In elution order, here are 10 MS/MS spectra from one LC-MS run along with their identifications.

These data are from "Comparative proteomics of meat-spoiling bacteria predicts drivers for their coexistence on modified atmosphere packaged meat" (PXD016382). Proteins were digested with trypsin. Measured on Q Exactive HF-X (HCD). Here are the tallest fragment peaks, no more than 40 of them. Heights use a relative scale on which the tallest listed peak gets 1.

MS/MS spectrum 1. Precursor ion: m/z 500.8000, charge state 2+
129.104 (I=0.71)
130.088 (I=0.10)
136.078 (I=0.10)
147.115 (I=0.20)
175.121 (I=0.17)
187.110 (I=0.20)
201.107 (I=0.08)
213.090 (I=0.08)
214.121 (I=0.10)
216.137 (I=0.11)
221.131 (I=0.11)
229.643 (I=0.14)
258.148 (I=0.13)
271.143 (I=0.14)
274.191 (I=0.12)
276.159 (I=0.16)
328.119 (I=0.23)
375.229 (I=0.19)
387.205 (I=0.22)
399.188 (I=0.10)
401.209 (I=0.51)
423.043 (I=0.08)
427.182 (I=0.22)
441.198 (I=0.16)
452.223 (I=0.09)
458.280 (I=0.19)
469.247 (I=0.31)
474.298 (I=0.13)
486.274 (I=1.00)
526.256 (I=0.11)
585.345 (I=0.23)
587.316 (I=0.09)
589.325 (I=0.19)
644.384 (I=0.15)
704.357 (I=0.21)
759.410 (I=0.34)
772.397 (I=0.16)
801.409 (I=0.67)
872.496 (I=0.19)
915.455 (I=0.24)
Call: KIDGIAEVR
Confidence: strong, 90%
Alternatives: none in contention
Formula: C43H77N13O14; Residues whose order the peaks leave open: G4-E7
Assigned peaks: 175.121: y(1), 274.191: y(2), 644.384: y(6), 759.410: y(7), 872.496: y(8)

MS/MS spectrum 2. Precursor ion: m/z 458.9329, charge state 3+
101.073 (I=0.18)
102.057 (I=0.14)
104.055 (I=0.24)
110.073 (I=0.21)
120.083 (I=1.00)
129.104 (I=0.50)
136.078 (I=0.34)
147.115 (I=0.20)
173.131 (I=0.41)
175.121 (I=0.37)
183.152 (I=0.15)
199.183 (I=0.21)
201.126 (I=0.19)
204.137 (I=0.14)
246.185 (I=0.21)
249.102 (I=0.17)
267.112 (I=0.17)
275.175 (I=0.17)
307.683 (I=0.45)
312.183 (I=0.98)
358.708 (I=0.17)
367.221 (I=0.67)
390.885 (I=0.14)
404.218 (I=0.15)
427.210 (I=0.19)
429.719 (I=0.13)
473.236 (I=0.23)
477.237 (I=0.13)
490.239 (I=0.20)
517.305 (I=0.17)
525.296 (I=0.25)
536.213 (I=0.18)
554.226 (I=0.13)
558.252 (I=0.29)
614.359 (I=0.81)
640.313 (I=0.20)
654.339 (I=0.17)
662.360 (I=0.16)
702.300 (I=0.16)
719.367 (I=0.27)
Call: KKEEFVPLEAGK
Confidence: very strong, 99%
Alternatives: none in contention
Formula: C63H103N15O19; Residues whose order the peaks leave open: E3-F5
Assigned peaks: 147.115: y(1), 204.137: y(2), 275.175: y(3), 404.218: y(4), 517.305: y(5), 614.359: y(6), 307.683: y(6)²⁺, 129.104: b(2)²⁺, 662.360: b(5), 102.057: E immonium, 120.083: F immonium

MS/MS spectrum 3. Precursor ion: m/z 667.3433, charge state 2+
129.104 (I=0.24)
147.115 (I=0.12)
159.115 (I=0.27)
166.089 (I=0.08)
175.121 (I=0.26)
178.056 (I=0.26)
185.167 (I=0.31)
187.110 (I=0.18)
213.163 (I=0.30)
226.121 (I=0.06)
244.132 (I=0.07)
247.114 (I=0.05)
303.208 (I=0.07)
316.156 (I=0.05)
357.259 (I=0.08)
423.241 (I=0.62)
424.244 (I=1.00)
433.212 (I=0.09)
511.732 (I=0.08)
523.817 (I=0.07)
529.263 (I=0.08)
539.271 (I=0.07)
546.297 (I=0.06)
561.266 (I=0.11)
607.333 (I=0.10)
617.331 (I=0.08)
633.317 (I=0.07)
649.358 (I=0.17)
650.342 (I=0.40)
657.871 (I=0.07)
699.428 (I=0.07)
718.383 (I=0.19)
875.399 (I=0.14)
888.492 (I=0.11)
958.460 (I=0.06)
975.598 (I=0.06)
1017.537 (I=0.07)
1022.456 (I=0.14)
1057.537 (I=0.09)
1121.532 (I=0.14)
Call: IVVM(ox)DDDNIGVK
Confidence: strong, 90%
Alternatives: none in contention
Formula: C56H96N14O21S; Residues whose order the peaks leave open: I1-V2, M4-I9, G10-V11
Assigned peaks: 147.115: y(1), 303.208: y(3), 1022.456: y(9), 511.732: y(9)²⁺, 1121.532: y(10), 561.266: y(10)²⁺, 213.163: b(2), 129.104: y(1)-H2O, 958.460: y(9)-CH4SO, 185.167: a(2)

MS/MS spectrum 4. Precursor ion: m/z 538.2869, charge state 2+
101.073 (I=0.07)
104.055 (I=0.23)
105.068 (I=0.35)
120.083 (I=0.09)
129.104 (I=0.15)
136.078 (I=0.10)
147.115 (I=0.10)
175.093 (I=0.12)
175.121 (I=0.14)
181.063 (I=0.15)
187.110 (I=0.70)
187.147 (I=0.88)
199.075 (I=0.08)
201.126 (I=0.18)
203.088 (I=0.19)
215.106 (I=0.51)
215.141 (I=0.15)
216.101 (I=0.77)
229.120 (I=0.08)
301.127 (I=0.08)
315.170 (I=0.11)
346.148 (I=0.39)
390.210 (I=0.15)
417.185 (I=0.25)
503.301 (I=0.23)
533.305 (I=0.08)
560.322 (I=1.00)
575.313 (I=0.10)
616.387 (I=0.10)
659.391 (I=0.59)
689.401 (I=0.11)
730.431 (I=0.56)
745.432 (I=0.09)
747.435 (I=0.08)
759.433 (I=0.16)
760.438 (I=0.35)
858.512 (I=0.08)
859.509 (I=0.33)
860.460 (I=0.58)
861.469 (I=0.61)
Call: DVMAVGISQR
Confidence: strong, 90%
Alternatives: none in contention
Formula: C44H78N14O15S; Residues whose order the peaks leave open: D1-V2, I7-Q9
Assigned peaks: 175.121: y(1), 503.301: y(4), 560.322: y(5), 659.391: y(6), 730.431: y(7), 861.469: y(8), 215.106: b(2), 346.148: b(3), 417.185: b(4), 187.110: a(2), 175.093: internal MA-CO, 201.126: internal IS, 203.088: internal MA, 216.101: internal SQ, 101.073: Q immonium, 104.055: M immonium

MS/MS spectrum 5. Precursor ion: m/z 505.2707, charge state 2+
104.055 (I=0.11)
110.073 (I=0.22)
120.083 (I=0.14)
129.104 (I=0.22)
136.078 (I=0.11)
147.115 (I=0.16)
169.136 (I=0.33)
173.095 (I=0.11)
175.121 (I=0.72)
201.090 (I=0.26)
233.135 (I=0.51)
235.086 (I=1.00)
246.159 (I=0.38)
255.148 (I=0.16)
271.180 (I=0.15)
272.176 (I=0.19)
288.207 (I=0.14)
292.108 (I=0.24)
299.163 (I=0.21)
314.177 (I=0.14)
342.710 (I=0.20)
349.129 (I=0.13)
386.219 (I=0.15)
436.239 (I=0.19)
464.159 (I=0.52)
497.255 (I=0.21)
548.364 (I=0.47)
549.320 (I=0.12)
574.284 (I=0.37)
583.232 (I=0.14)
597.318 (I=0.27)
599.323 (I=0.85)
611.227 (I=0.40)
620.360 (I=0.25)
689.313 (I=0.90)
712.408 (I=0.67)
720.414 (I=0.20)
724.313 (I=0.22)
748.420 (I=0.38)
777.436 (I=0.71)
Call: MTIDLTSTK
Confidence: strong, 90%
Alternatives: none in contention
Formula: C42H76N10O16S; Residues whose order the peaks leave open: M1-T2, I3-D4, T6-T8
Assigned peaks: 147.115: y(1), 436.239: y(4), 549.320: y(5), 777.436: y(7), 574.284: b(5), 104.055: M immonium

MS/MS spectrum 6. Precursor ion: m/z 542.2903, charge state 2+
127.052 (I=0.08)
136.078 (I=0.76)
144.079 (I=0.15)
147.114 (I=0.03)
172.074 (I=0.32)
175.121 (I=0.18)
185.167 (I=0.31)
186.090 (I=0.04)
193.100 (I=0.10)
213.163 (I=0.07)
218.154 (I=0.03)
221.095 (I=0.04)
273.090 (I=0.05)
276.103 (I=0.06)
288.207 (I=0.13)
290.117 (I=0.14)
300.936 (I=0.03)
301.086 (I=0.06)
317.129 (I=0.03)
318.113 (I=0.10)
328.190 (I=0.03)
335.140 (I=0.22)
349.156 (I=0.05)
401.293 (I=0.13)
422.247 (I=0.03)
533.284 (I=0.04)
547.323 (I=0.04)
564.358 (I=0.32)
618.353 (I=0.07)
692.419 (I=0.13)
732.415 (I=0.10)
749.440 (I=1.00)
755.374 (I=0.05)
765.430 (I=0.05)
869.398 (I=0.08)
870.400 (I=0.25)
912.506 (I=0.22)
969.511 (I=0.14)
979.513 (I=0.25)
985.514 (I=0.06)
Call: NGYGQYLLR
Confidence: very strong, 99%
Alternatives: none in contention
Formula: C49H74N14O14; Residues whose order the peaks leave open: N1-G2
Assigned peaks: 175.121: y(1), 288.207: y(2), 401.293: y(3), 564.358: y(4), 692.419: y(5), 749.440: y(6), 912.506: y(7), 172.074: b(2), 335.140: b(3), 732.415: y(6)-NH3, 317.129: b(3)-H2O, 318.113: b(3)-NH3, 144.079: a(2), 533.284: p-H2O²⁺, 186.090: internal GQ, 193.100: internal GY-CO, 221.095: internal GY, 349.156: internal YGQ, 136.078: Y immonium

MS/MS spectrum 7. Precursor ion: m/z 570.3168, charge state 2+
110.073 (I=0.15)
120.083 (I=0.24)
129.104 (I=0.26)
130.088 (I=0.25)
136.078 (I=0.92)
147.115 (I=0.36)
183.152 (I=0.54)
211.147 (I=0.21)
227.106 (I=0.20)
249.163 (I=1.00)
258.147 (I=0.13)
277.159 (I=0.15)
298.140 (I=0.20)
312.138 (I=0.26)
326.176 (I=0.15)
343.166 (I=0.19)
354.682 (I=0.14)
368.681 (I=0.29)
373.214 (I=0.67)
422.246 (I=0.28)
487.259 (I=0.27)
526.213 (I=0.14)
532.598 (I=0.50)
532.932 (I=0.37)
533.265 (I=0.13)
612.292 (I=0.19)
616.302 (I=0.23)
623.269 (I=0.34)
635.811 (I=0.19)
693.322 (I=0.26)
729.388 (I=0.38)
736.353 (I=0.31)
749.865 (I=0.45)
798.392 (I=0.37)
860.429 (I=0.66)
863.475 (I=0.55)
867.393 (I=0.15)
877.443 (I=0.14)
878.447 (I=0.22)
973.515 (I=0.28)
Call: YINDLVFQK
Confidence: strong, 90%
Alternatives: none in contention
Formula: C54H82N12O15; Residues whose order the peaks leave open: Y1-I2, N3-V6, F7-Q8
Assigned peaks: 147.115: y(1), 422.246: y(3), 863.475: y(7), 277.159: b(2), 130.088: y(1)-NH3, 258.147: y(2)-NH3, 249.163: a(2), 120.083: F immonium, 136.078: Y immonium

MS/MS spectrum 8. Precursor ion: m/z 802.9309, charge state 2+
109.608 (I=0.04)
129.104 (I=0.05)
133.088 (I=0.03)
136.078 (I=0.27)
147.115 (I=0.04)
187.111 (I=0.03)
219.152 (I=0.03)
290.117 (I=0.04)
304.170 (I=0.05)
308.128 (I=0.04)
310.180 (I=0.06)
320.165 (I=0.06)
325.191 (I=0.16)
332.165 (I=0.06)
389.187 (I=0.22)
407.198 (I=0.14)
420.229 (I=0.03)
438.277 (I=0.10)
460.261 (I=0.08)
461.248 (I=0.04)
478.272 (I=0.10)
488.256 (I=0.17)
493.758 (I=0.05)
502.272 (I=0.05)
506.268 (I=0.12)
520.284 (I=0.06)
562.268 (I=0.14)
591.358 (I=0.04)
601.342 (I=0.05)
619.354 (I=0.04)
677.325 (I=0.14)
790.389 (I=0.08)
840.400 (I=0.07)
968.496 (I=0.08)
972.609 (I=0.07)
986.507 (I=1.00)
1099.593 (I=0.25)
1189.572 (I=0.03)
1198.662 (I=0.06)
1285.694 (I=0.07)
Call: VGYSVIPVLDHDYK
Confidence: very strong, 99%
Alternatives: none in contention
Formula: C75H113N17O22; Residues whose order the peaks leave open: V1-Y3, P7-V8, L9-D10, H11-D12
Assigned peaks: 147.115: y(1), 310.180: y(2), 562.268: y(4), 790.389: y(6), 986.507: y(8), 493.758: y(8)²⁺, 1099.593: y(9), 1198.662: y(10), 1285.694: y(11), 320.165: b(3), 407.198: b(4), 506.268: b(5), 619.354: b(6), 968.496: y(8)-H2O, 389.187: b(4)-H2O, 488.256: b(5)-H2O, 601.342: b(6)-H2O, 129.104: a(2), 478.272: a(5), 591.358: a(6), 187.111: internal SV, 290.117: internal GYS-H2O, 308.128: internal GYS, 136.078: Y immonium

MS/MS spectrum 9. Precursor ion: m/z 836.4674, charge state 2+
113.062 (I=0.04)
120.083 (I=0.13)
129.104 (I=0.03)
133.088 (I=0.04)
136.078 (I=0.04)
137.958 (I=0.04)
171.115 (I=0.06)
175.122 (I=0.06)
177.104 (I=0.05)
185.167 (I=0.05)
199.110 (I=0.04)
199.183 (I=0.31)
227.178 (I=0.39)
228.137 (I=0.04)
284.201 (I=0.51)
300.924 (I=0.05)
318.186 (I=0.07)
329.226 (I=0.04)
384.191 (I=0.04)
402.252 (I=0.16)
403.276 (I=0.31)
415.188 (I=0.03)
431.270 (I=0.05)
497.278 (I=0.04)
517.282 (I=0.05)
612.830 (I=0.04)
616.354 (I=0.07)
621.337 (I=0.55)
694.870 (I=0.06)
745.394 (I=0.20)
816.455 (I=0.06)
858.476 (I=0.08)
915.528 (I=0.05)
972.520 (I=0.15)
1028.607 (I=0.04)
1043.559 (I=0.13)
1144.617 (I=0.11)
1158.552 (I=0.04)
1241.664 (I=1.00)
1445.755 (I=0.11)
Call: LLGFPTANIEVDAGVR
Confidence: very strong, 99%
Alternatives: none in contention
Formula: C75H122N20O23; Residues whose order the peaks leave open: A13-V15
Assigned peaks: 175.122: y(1), 402.252: y(4), 517.282: y(5), 616.354: y(6), 745.394: y(7), 858.476: y(8), 972.520: y(9), 1043.559: y(10), 1144.617: y(11), 1241.664: y(12), 621.337: y(12)²⁺, 694.870: y(13)²⁺, 1445.755: y(14), 227.178: b(2), 284.201: b(3), 431.270: b(4), 612.830: y(12)-NH3²⁺, 199.183: a(2), 403.276: a(4), 171.115: internal LG, 199.110: internal PT, 228.137: internal NI, 318.186: internal LGF, 384.191: internal PTAN, 415.188: internal EVDA, 497.278: internal PTANI, 120.083: F immonium

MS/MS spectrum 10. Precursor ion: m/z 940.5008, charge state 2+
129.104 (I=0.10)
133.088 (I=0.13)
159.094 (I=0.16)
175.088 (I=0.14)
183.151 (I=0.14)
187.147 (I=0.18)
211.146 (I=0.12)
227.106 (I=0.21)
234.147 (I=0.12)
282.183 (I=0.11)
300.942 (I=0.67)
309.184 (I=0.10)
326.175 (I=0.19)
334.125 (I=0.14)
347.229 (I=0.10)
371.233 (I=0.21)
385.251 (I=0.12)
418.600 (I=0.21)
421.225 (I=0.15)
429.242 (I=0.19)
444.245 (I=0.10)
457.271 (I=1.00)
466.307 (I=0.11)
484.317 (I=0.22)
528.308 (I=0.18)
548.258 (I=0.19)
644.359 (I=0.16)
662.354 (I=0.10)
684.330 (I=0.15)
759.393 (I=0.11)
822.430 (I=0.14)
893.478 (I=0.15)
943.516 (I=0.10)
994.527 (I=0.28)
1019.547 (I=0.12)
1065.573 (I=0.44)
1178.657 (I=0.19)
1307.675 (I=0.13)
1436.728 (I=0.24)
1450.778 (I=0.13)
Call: IGSSVEEIATAAEQFLSK
Confidence: very strong, 99%
Alternatives: none in contention
Formula: C82H134N20O30; Residues whose order the peaks leave open: I1-V5, A12-F15, S17-K18
Assigned peaks: 234.147: y(2), 347.229: y(3), 822.430: y(7), 893.478: y(8), 994.527: y(9), 1065.573: y(10), 1178.657: y(11), 1307.675: y(12), 1436.728: y(13), 444.245: b(5), 129.104: y(1)-H2O, 759.393: y(14)-H2O²⁺, 684.330: b(7)-H2O